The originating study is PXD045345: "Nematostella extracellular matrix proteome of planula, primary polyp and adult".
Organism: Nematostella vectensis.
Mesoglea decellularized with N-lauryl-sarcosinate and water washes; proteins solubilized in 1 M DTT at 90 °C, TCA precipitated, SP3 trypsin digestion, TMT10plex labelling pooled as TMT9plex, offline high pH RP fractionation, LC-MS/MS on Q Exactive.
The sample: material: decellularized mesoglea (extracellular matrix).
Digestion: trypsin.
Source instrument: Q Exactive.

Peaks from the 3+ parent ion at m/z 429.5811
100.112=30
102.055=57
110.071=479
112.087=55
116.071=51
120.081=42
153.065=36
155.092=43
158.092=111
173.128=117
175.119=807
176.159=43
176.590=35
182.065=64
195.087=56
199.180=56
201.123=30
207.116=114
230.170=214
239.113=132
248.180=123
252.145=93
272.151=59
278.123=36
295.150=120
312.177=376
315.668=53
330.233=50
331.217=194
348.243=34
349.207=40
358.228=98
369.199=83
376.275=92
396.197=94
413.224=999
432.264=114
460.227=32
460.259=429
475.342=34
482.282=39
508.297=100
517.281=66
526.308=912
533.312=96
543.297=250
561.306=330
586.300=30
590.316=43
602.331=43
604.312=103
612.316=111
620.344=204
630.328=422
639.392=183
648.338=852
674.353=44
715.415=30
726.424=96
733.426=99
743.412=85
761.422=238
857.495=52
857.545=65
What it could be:
1. [TMT6plex]-TETSLLTHR - firm, 99%
Modified residues: a TMT 6/10/11-plex tag on the N-terminus
Molecular formula: C52[13C]4H96N15[15N]O18
Calculated monoisotopic mass: 1285.7193 Da
Protein match: Tektin (NEMVEDRAFT_v1g229523, A7S6M2)
Position in protein: 26-34
Order not shown by the fragments: none
Ion assignments: 175.119: y1, 312.177: y2, 413.224: y3, 207.116: y3++, 526.308: y4, 639.392: y5, 726.424: y6, 331.217: b1, 460.259: b2, 561.306: b3, 648.338: b4, 761.422: b5, 158.092: y1-NH3, 295.150: y2-NH3, 396.197: y3-NH3, 508.297: y4-H2O, 543.297: b3-H2O, 630.328: b4-H2O, 743.412: b5-H2O, 432.264: a2, 533.312: a3, 620.344: a4, 733.426: a5, 173.128: internal SL-CO, 201.123: internal SL, 239.113: internal TH, 102.055: imm E, 110.071: imm H, 112.087: imm R-NH3, 230.170: tag ion